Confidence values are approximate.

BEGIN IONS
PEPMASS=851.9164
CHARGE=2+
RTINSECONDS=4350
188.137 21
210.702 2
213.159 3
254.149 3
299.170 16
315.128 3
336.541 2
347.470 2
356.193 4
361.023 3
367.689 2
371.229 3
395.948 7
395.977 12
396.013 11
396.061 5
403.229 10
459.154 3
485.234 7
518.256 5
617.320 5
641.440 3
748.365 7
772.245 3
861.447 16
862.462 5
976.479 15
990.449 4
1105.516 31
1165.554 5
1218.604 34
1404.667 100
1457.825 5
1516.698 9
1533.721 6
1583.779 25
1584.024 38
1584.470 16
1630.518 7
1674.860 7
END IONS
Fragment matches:
403.229 y3
518.256 y4
617.320 y5
748.365 y6
861.447 y7
976.479 y8
1105.516 y9
1218.604 y10
1404.667 y12
299.170 b2
356.193 b3
485.234 b4
315.128 int(QGE)
Sequence: [+57.0215]-LQGELEDLMVDVER
Chance of being right: 70%
Lower-ranked matches: other, probability 30%
Precursor neutral mass: 1701.818 Da

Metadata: The sample is from Schistosoma mansoni. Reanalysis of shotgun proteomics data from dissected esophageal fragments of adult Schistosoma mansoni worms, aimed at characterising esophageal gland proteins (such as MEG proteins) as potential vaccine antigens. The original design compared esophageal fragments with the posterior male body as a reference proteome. The proteins underwent trypsin digestion. The mass spectrometer was Q Exactive HF.